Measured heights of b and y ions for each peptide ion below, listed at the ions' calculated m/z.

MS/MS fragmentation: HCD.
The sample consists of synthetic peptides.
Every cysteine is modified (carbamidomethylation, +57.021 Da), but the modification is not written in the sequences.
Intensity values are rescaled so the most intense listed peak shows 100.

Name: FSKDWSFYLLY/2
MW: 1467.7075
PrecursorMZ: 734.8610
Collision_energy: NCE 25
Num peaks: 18
182.081 28 y1
235.108 4 b2
295.165 66 y2
363.203 4 b3
408.249 5 y3
449.708 3 b7++
478.230 5 b4
531.240 30 b8++
571.313 3 y4
587.782 36 b9++
644.324 13 b10++
664.309 15 b5
751.341 6 b6
898.409 23 b7
1061.473 64 b8
1174.557 100 b9
1234.614 3 y9
1287.641 17 b10

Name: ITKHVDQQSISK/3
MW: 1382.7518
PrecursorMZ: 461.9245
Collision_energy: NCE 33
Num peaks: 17
147.113 35 y1
215.139 14 b2
234.145 59 y2
347.229 11 y3
347.698 12 b6++
403.206 5 y7++
434.261 27 y4
519.272 12 b9++
521.270 98 y9++
562.320 11 y5
585.317 41 y10++
635.841 100 y11++
690.378 20 y6
805.405 40 y7
904.473 40 y8
1037.537 5 b9
1041.532 26 y9

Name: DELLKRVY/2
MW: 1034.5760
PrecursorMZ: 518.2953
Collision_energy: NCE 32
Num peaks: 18
182.081 7 y1
245.077 90 b2
281.150 2 y2
283.176 1 y4++
339.719 7 y5++
358.161 29 b3
378.224 11 b6++
396.261 42 y6++
427.758 6 b7++
437.251 27 y3
460.782 22 y7++
471.245 1 b4
565.346 83 y4
678.430 100 y5
755.441 5 b6
791.514 51 y6
854.509 2 b7
920.556 1 y7

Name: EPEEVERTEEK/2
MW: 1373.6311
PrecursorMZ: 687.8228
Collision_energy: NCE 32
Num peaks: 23
147.113 56 y1
227.103 16 b2
276.155 60 y2
356.145 8 b3
405.198 5 y3
445.733 9 y7++
485.188 4 b4
506.246 14 y4
510.254 17 y8++
550.249 5 b9++
574.775 22 y9++
584.256 2 b5
623.302 100 y10++
662.347 38 y5
791.389 66 y6
869.400 5 b7
890.458 57 y7
970.448 10 b8
1019.500 36 y8
1099.490 22 b9
1148.543 35 y9
1228.533 24 b10
1245.596 4 y10

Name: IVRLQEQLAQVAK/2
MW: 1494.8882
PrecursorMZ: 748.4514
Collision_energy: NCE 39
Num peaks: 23
147.113 65 y1
213.160 9 b2
218.150 74 y2
317.218 27 y3
369.261 15 b3
370.227 11 b6++
434.256 66 b7++
445.277 8 y4
490.798 33 b8++
516.314 9 y5
526.317 9 b9++
590.346 2 b10++
610.404 20 b5
629.398 2 y6
739.446 44 b6
757.457 2 y7
867.505 100 b7
980.589 39 b8
1051.626 89 b9
1127.642 2 y10
1179.684 83 b10
1278.753 13 b11
1349.790 9 b12

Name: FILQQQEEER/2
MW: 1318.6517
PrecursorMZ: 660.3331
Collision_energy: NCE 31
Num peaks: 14
175.119 12 y1
261.160 63 b2
304.162 16 y2
374.244 8 b3
433.204 10 y3
473.715 4 y7++
502.302 2 b4
530.257 5 y8++
562.247 15 y4
690.305 29 y5
818.364 65 y6
946.422 62 y7
1059.506 100 y8
1172.591 4 y9

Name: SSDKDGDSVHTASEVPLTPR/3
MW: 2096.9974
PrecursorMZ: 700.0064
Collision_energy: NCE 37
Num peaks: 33
175.071 9 b2
175.119 8 y1
272.172 17 y2
290.098 3 b3
292.182 8 y5++
373.219 9 y3
418.193 2 b4
446.188 3 b9++
486.303 8 y4
514.718 20 b10++
533.220 14 b5
565.241 16 b11++
583.356 100 y5
590.242 2 b6
600.760 6 b12++
604.325 11 y11++
644.276 3 b13++
682.425 35 y6
705.269 13 b7
708.797 7 b14++
758.332 2 b15++
783.400 2 y15++
792.301 6 b8
811.467 16 y7
840.913 9 y16++
891.369 26 b9
898.499 60 y8
904.961 3 y17++
962.450 2 b19++
969.536 69 y9
1028.428 3 b10
1070.584 70 y10
1207.643 17 y11

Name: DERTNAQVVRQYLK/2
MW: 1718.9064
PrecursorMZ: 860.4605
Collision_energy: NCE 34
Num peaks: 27
147.113 6 y1
245.077 2 b2
260.197 4 y2
401.178 6 b3
408.186 6 b7++
423.260 2 y3
551.319 2 y4
585.305 8 b10++
616.269 2 b5
649.334 3 b11++
660.375 1 y11++
687.306 2 b6
707.420 3 y5
730.866 4 b12++
738.426 15 y12++
787.408 7 b13++
802.947 100 y13++
806.488 2 y6
815.364 3 b7
905.557 3 y7
914.433 4 b8
1013.501 3 b9
1033.615 2 y8
1104.652 3 y9
1169.602 1 b10
1218.695 3 y10
1319.743 4 y11

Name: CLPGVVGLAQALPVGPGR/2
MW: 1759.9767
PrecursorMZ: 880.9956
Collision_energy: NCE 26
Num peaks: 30
175.119 1 y1
274.122 13 b2
329.193 3 y3
371.175 1 b3
386.215 8 y4
428.196 2 b4
485.283 1 y5
527.265 11 b5
582.336 43 y6
617.867 1 y13++
626.333 9 b6
683.354 3 b7
695.420 8 y7
744.438 100 y16++
766.457 7 y8
796.439 5 b8
800.980 1 y17++
867.476 5 b9
894.516 10 y9
965.553 15 y10
995.534 2 b10
1066.571 5 b11
1078.637 4 y11
1135.658 24 y12
1179.655 11 b12
1234.727 19 y13
1333.795 2 y14
1375.777 1 b14
1390.817 2 y15
1487.869 11 y16

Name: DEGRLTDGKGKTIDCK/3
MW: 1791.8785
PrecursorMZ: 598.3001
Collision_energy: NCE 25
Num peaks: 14
147.113 7 y1
307.143 74 y2
411.213 3 y7++
486.741 4 b9++
503.771 51 y9++
561.285 3 y10++
579.299 19 b11++
636.302 5 y5
686.365 6 b13++
743.878 100 b14++
787.358 32 b7
821.419 8 y7
823.894 6 b15++
844.380 5 b8

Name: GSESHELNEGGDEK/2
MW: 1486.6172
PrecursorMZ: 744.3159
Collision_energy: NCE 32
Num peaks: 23
145.061 5 b2
147.113 51 y1
276.155 77 y2
391.182 10 y3
448.204 21 y4
498.194 32 b5
505.225 72 y5
564.252 58 y10++
607.768 46 y11++
627.237 96 b6
634.268 37 y6
672.289 11 y12++
740.321 46 b7
748.311 53 y7
854.364 11 b8
861.395 85 y8
983.406 26 b9
990.437 100 y9
1040.428 9 b10
1127.496 33 y10
1212.476 39 b12
1214.528 28 y11
1341.519 12 b13

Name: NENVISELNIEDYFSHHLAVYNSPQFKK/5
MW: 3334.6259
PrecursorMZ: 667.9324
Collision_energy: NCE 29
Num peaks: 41
147.113 17 y1
244.093 65 b2
275.208 8 y2
324.197 9 y5++
358.136 46 b3
367.713 4 y6++
422.276 6 y3
424.735 4 y7++
457.204 95 b4
506.267 11 y8++
555.801 6 y9++
570.288 37 b5
591.319 9 y10++
601.649 12 y15+++
647.388 25 y5
656.004 28 y16+++
657.320 14 b6
694.346 62 y17+++
716.391 18 y12++
734.420 18 y6
737.360 100 y18+++
775.055 53 y19+++
775.710 46 b20+++
784.920 7 y13++
786.363 34 b7
813.069 57 y20+++
828.436 26 y14++
848.462 24 y7
850.764 21 y21+++
899.447 16 b8
901.970 31 y15++
922.789 29 y23+++
960.484 17 y24+++
983.502 17 y16++
1011.526 25 y8
1013.490 19 b9
1041.016 27 y17++
1105.537 44 y18++
1110.594 14 y9
1162.079 6 y19++
1181.631 9 y10

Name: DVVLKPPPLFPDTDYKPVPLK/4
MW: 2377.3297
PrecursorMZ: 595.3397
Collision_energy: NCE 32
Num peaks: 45
147.113 21 y1
215.103 79 b2
260.197 5 y2
277.189 2 y5++
314.171 24 b3
326.705 5 b6++
357.250 60 y3
375.231 23 b7++
422.768 14 y7++
423.758 6 b8++
424.899 7 y11+++
427.255 11 b4
456.318 2 y4
473.922 3 y12+++
480.282 2 y8++
530.805 20 y9++
543.968 4 y14+++
553.371 31 y5
555.350 6 b5
576.319 18 y15+++
588.319 9 y10++
608.670 50 y16+++
609.329 32 b16+++
636.845 100 y11++
651.368 14 y17+++
652.403 16 b6
681.466 7 y6
710.380 32 y12++
722.085 3 y19+++
749.456 1 b7
766.922 3 y13++
767.911 2 b14++
815.448 15 y14++
844.529 11 y7
863.974 35 y15++
912.501 58 y16++
913.490 40 b16++
959.592 18 b9
976.548 3 y17++
1060.604 8 y9
1106.661 2 b10
1175.631 7 y10
1272.683 18 y11
1419.752 1 y12
1629.889 2 y14